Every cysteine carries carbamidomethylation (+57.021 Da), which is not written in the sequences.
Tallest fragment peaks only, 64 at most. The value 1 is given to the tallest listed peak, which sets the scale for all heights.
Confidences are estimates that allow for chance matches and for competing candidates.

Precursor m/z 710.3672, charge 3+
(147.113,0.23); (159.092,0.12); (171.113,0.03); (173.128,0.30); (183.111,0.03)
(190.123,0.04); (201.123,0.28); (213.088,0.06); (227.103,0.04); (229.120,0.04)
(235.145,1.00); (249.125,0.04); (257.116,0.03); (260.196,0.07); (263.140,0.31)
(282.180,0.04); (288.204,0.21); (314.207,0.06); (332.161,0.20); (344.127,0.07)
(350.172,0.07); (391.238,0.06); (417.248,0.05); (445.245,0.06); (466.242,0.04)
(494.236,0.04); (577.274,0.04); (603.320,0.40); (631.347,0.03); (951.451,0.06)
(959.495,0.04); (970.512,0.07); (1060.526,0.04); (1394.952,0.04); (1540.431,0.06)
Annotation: {"147.11": "y1", "171.11": "int GI", "173.13": "int SL-CO", "183.11": "int SL-H2O", "201.12": "int SL", "213.09": "int PD", "235.15": "a2", "260.20": "y2", "263.14": "b2", "314.21": "int SLI", "332.16": "b3-H2O", "344.13": "int PDM", "350.17": "b3", "391.24": "y3", "445.25": "b4-H2O", "494.24": "int PTSAH", "603.32": "y5", "959.50": "y9"}
Best candidate: YVSLIPTSAHTGEGIPDMLK - strong
Calculated mass: 2128.0874 Da; Intensity explained: 77%; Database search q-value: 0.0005; From protein: Eukaryotic translation initiation factor 5B (SMACR_01718, A0A8S9A5E6); Protein's organism: Sordaria macrospora; Residues the ladder does not order: Y1-V2, L4-T11, G12-I15, P16-D17

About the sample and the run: The origin of the sample is Sordaria macrospora. The sample: material: mycelium, biotin affinity-enriched proteins; medium: Biomalt maize medium. Proteins were subjected to digestion with trypsin. The instrument used was Q Exactive HF. Charge deconvolution was applied to those fragments whose charge was readable.